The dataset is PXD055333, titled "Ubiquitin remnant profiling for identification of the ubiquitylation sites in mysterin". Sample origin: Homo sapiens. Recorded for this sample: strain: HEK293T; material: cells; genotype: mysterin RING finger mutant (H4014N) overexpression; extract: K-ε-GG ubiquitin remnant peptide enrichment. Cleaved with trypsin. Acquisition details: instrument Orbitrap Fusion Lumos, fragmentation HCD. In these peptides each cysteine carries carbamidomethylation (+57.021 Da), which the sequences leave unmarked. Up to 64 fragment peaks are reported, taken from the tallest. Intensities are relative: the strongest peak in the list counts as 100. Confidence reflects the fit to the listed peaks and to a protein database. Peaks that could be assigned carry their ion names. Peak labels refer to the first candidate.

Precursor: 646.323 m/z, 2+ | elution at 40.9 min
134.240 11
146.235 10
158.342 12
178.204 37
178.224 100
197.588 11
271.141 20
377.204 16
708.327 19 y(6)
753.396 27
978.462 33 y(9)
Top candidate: AK(gg)GNVEADAFR (60%); alternatively something unlisted (40%)